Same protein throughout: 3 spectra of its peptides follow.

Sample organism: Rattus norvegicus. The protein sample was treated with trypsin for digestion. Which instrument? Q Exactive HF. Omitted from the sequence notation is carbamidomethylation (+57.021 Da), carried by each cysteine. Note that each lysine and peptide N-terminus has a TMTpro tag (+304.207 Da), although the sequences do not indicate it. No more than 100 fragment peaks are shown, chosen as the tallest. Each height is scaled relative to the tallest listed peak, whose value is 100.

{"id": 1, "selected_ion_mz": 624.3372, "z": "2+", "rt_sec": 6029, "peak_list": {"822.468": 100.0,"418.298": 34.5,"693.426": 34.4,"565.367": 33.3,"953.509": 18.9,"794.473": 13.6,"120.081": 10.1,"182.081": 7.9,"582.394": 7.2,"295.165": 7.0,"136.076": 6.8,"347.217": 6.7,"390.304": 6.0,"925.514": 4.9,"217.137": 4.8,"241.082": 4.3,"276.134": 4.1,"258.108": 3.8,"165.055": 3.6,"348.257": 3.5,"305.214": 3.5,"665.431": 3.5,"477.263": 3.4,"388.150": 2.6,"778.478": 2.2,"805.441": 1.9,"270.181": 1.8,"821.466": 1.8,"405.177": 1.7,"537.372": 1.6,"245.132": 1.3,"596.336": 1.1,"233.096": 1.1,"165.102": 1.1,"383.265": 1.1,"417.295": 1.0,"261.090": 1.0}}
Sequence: IFQEMLY - firm
Identified fragments: 120.081 is immonium F; 136.076 is immonium Y; 182.081 is y1; 217.137 is int. ML-CO; 233.096 is int. EM-CO; 245.132 is int. ML; 258.108 is int. QE; 261.090 is int. EM; 276.134 is int. FQ; 295.165 is y2; 305.214 is tag ion; 390.304 is a1; 405.177 is int. FQE; 418.298 is b1; 537.372 is a2; 565.367 is b2; 665.431 is a3; 693.426 is b3; 794.473 is a4; 805.441 is b4-NH3; 822.468 is b4; 925.514 is a5; 953.509 is b5

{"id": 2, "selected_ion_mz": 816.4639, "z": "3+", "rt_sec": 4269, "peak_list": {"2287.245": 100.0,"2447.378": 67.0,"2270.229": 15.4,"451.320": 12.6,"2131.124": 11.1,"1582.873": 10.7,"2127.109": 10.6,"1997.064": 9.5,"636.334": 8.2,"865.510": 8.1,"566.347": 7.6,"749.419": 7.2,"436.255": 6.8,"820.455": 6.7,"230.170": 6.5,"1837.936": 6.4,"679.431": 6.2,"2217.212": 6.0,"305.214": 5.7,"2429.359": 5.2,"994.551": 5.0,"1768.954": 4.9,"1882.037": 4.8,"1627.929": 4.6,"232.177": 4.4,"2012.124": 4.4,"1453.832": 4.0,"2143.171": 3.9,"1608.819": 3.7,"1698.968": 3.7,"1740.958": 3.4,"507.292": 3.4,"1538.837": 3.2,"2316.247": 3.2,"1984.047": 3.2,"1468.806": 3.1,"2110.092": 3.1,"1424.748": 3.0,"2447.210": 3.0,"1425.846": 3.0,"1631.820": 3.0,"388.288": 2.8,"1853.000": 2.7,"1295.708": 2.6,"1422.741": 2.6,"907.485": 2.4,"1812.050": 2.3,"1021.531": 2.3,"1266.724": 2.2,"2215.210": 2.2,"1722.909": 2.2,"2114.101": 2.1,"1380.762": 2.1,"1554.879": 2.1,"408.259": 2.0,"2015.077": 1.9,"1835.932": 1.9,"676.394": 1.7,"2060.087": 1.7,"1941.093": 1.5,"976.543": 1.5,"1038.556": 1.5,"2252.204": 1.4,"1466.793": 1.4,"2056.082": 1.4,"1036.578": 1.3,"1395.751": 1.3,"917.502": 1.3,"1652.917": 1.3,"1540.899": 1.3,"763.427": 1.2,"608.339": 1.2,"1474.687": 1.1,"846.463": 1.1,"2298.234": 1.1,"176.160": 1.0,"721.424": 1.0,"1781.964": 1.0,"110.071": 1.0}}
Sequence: MAELASNKEWLDK - firm
Identified fragments: 305.214 is tag ion; 408.259 is a1; 436.255 is b1; 451.320 is y1; 507.292 is b2; 566.347 is y2; 608.339 is a3; 636.334 is b3; 676.394 is int. NKE; 679.431 is y3; 721.424 is a4; 749.419 is b4; 763.427 is int. SNKE; 820.455 is b5; 865.510 is y4; 907.485 is b6; 976.543 is y5-H2O; 994.551 is y5; 1021.531 is b7; 1425.846 is a8; 1453.832 is b8; 1540.899 is y7; 1554.879 is a9; 1582.873 is b9; 1627.929 is y8; 1698.968 is y9; 1740.958 is a10; 1768.954 is b10; 1812.050 is y10; 1882.037 is b11; 1941.093 is y11; 1997.064 is b12; 2012.124 is y12; 2447.378 is prec

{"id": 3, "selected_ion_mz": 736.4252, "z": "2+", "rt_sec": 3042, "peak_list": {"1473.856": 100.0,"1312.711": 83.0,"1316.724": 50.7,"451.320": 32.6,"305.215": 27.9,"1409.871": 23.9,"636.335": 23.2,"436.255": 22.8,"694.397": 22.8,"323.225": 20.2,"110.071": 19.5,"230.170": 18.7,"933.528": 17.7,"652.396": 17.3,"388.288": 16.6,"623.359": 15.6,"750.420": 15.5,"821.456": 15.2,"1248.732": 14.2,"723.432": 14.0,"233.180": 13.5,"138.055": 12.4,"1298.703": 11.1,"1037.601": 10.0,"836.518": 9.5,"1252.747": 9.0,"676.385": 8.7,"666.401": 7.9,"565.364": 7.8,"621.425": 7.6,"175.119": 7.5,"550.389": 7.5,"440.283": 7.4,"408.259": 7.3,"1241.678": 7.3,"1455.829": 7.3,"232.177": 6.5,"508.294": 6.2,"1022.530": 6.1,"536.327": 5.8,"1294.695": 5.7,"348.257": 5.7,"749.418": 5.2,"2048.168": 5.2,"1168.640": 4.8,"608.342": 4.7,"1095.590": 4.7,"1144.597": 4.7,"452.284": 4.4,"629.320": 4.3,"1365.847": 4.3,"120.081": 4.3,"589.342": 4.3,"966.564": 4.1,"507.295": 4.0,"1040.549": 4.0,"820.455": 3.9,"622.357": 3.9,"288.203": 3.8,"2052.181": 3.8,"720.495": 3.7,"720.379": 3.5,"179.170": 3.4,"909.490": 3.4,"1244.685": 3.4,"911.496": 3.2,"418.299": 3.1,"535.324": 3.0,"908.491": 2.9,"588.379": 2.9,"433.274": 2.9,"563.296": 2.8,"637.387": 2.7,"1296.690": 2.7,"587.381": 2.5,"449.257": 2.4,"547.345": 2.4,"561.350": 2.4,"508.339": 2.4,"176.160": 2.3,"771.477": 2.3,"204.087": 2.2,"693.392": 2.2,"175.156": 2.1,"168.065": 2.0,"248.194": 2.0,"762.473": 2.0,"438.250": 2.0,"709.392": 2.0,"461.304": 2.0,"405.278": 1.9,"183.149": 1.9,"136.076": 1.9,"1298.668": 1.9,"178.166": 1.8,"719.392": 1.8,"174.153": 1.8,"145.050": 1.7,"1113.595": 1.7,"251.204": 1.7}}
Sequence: MAELASNK - firm
Identified fragments: 305.215 is tag ion; 408.259 is a1; 436.255 is b1; 451.320 is y1; 507.295 is b2; 565.364 is y2; 608.342 is a3; 636.335 is b3; 652.396 is y3; 723.432 is y4; 749.418 is b4; 820.455 is b5; 836.518 is y5

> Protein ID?
Spectrin beta chain (Sptbn1, A6JQC5).